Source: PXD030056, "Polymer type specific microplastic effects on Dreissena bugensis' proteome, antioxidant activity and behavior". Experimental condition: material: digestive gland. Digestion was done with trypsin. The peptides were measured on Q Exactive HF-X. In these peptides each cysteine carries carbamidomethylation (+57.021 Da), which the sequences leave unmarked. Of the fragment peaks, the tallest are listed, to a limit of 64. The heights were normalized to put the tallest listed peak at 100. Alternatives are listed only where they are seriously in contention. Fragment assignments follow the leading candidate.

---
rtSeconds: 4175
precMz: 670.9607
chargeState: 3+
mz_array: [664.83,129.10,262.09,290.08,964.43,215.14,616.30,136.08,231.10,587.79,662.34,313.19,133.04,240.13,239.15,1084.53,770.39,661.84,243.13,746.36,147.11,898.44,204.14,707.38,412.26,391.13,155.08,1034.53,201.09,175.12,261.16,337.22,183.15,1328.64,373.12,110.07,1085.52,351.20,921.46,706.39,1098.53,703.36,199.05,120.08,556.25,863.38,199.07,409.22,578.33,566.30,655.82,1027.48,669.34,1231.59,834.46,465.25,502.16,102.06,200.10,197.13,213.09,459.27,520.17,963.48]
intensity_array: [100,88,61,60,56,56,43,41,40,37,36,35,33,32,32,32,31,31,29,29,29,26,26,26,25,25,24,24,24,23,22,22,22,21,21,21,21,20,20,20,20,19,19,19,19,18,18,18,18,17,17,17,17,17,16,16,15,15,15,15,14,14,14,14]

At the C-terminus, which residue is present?
K, lysine.

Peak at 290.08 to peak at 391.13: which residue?
The gap comes to 101.05. The residue that fits is threonine (T), residue mass 101.05.

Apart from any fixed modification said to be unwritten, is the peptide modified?
No, none.

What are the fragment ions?
y1 +K 147.11 | y2 +G 204.14 | y3 +F 351.20 | y4 +N 465.25 | y5 +T 566.30 | y6 +H 703.36 | y7 +C 863.38 | y8 +T 964.43 | y10 2+ +PI 587.79 | y11 +G 1231.59 | y11 2+ 616.30 | y12 +P 1328.64 | y12 2+ 664.83 | y13 2+ +Y 746.36 | b2 +CE 290.08 | b3 +T 391.13 | b4 +E 520.17 | y1-H2O 129.10 | y12-H2O 2+ 655.82 | b3-H2O 373.12 | b4-H2O 502.16 | a1 133.04 | a2 262.09 | internal PG 155.08 | internal IT-H2O 197.13 | internal ET-H2O 213.09 | internal IT 215.14 | internal ET 231.10 | immonium E 102.06 | immonium H 110.07 | immonium F 120.08 | immonium Y 136.08

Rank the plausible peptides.
CETEYPGPITCHTNFGK
Confidence: 99%
Likely interfering peptide: ELAEQTIM(ox)YAR (2+), giving y1 175.12 | b2 243.13 | y3 409.22 | y4 556.25 | y5 669.34 | y6 770.39 | y7 898.44 | y9 1098.53